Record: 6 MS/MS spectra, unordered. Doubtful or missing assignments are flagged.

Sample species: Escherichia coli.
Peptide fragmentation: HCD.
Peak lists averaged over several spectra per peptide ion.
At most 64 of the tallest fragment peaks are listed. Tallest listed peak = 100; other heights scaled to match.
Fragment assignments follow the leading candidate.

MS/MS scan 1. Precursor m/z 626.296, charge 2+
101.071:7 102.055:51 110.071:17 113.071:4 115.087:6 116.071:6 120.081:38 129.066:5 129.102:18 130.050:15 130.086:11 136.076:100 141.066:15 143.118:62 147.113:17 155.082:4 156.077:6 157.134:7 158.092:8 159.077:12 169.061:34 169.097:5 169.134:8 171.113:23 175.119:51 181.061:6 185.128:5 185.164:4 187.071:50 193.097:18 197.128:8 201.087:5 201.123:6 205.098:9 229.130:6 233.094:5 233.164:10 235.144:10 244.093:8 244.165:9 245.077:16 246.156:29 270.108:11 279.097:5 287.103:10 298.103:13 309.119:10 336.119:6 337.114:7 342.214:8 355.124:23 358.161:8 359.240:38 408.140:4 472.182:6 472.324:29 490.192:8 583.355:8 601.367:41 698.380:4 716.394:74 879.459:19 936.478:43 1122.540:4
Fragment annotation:
- y1+ +R, 175.119
- y2+ +A, 246.156
- y3+ +L, 359.240
- y4+ +I, 472.324
- y5+ +E, 601.367
- y6+ +D, 716.394
- y7+ +Y, 879.459
- y8+ +G, 936.478
- y10+ +GE, 1122.540
- b2+ +EG, 187.071
- y1-NH3+, 158.092
- y2-NH3+, 229.130
- y3-NH3+, 342.214
- y5-H2O+, 583.355
- y6-H2O+, 698.380
- b2-H2O+, 169.061
- b3-H2O+, 298.103
- b4-H2O+, 355.124
- a1+, 102.055
- a2+, 159.077
- internal LA-CO, 157.134
- internal LA, 185.128
- internal GEG, 244.093
- internal DE, 245.077
- internal YD, 279.097
- internal GYD, 336.119
- internal DEI, 358.161
- internal YDE, 408.140
- Imm-Y, 136.076
Best candidate: EGEGYDEILAR
Confidence in the match: 99%
Modified residues: none

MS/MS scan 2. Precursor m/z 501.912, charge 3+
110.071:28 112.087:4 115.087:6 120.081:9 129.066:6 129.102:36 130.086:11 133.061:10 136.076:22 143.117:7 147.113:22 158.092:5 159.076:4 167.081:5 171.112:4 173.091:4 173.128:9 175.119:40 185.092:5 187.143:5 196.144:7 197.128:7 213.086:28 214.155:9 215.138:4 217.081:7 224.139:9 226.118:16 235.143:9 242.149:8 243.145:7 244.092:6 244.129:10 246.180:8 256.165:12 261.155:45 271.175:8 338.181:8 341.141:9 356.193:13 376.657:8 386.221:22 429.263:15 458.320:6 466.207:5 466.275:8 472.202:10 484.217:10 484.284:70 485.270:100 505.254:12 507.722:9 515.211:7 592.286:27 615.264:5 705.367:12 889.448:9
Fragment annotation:
- y1+ +R, 175.119
- y4+ +GC[Carbamidomethyl]L, 505.254
- y5+ +S, 592.286
- y6+ +L, 705.367
- y8+ +PS, 889.448
- b2+ +DQ, 244.092
- b5+ +N[Deamidated]KQ, 615.264
- y1-NH3+, 158.092
- y2-NH3+, 271.175
- Imm-R-NH3, 112.087
Best candidate: DQN[Deamidated]KQPSLSGC[Carbamidomethyl]LR
Confidence in the match: 99%
Modified residues: deamidation on N3 and carbamidomethylation on C11

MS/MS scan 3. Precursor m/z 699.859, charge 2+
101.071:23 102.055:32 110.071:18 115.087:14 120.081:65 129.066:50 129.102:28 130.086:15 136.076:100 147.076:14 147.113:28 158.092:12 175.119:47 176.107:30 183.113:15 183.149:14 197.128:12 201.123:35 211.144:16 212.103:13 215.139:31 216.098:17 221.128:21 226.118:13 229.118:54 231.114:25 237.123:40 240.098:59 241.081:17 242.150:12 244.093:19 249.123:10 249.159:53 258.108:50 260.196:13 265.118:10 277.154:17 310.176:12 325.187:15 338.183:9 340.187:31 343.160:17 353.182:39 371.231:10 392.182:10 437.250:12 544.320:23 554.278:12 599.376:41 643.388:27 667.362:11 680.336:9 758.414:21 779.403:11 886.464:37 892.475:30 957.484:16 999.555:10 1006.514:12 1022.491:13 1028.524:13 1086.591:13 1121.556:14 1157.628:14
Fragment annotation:
- y1+ +K, 147.113
- y2+ +I, 260.196
- y5+ +PLE, 599.376
- y9+, 957.484
- y10+ +A, 1028.524
- b2+ +EQ, 258.108
- y1-H2O+, 129.102
- y1-NH3+, 130.086
- y3-H2O+, 371.231
- b2-H2O+, 240.098
- b2-NH3+, 241.081
- b3-H2O+, 353.182
- a1+, 102.055
- internal AGD, 244.093
- internal PLE, 340.187
- Imm-Q, 101.071
Best candidate: EQLAAGDDPLEIK
Confidence in the match: 99%
Modified residues: none

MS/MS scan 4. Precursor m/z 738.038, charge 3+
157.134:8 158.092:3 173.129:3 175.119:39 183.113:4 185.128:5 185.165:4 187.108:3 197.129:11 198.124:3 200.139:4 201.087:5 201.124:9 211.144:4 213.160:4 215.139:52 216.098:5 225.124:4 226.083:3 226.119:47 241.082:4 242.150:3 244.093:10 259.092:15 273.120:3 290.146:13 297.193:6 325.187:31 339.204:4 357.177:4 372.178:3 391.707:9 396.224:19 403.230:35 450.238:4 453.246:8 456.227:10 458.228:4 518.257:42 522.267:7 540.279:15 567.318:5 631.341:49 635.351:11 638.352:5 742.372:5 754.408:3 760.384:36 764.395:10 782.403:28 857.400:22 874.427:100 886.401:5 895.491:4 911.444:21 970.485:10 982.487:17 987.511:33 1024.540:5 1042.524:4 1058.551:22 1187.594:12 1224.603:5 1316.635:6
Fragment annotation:
- y1+ +R, 175.119
- y2+ +D, 290.146
- y3+ +L, 403.230
- y4+ +D, 518.257
- y5+ +L, 631.341
- y6+ +E, 760.384
- b5+, 567.318
- b6+ +A, 638.352
- b8+ +GS, 782.403
- b9+ +L, 895.491
- b10+ +E, 1024.540
- b12+ +EA, 1224.603
- y1-NH3+, 158.092
- y2-NH3+, 273.120
- y6-H2O+, 742.372
- y7-H2O+, 857.400
- y8-H2O+, 970.485
- b2-H2O+, 225.124
- b4-H2O+, 450.238
- b8-H2O+, 764.395
- a2+, 215.139
- a8+, 754.408
- internal AL-CO, 157.134
- internal SL-CO, 173.129
- internal SL-H2O, 183.113
- internal AL, 185.128
- internal PQ-CO, 198.124
- internal EA, 201.087
- internal SL, 201.124
- internal IP, 211.144
- internal AGS, 216.098
- internal PQ, 226.119
- internal EE-H2O, 241.082
- internal EE, 259.092
- internal PQV, 325.187
- internal IPQ, 339.204
- internal LEE, 372.178
- internal PQVA, 396.224
- internal PQVAG, 453.246
- internal PQVAGS, 540.279
Best candidate: EIPQVAGSLEEALN[Deamidated]ELDLDR
Confidence in the match: 80%
Alternatives: EIPQ[Deamidated]VAGSLEEALNELDLDR (15%)

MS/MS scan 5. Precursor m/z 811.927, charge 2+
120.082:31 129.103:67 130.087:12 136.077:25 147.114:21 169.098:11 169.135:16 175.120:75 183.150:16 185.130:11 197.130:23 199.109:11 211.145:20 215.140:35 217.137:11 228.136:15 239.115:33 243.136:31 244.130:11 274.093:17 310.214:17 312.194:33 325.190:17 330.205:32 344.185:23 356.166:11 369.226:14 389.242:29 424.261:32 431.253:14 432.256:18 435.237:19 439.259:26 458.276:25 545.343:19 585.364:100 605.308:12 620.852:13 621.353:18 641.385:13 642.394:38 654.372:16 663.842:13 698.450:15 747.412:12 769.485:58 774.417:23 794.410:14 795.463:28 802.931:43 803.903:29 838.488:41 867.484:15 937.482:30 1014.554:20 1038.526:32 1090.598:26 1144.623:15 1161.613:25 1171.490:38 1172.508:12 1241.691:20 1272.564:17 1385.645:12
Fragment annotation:
- y1+ +R, 175.120
- y4+ +PSV, 458.276
- y13++, 747.412
- b2+ +EL, 243.136
- y3-NH3+, 344.185
- y6-NH3+, 654.372
- y8-NH3+, 867.484
- y9-NH3+, 1014.554
- y10-NH3+, 1161.613
- b3-H2O+, 356.166
- a2+, 215.140
- precursor-H2O++, 802.931
- Imm-F, 120.082
Best candidate: ELMAFFNVGRPSVR
Confidence in the match: 90%
Modified residues: none

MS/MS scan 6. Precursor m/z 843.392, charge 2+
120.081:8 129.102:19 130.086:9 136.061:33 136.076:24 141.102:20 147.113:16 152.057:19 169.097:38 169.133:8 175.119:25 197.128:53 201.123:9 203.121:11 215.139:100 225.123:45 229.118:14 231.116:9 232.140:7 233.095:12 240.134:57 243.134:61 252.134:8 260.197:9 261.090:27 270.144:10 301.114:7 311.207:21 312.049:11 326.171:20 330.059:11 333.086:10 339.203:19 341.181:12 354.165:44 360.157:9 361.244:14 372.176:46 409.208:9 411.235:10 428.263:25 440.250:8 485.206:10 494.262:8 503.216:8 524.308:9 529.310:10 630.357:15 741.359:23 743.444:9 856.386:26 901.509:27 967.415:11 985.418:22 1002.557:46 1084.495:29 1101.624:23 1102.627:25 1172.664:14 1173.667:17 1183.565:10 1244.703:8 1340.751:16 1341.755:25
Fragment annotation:
- y1+ +K, 147.113
- y2+ +L, 260.197
- y3+ +T, 361.244
- y4+ +Y, 524.308
- y6+ +GC[Carbamidomethyl], 741.359
- y7+ +N[Deamidated], 856.386
- y9+ +VE, 1084.495
- y10+ +V, 1183.565
- b2+ +EL, 243.134
- b3+ +E, 372.176
- b4+ +M, 503.216
- y1-H2O+, 129.102
- y1-NH3+, 130.086
- y8-H2O+, 967.415
- b2-H2O+, 225.123
- b3-H2O+, 354.165
- b4-H2O+, 485.206
- a2+, 215.139
- internal N[Deamidated]GC[Carbamidomethyl], 333.086
- internal EMV, 360.157
- Imm-Y, 136.076
Best candidate: ELEMVVEN[Deamidated]GC[Carbamidomethyl]YTLK
Confidence in the match: 99%
Modified residues: deamidation on N8 and carbamidomethylation on C10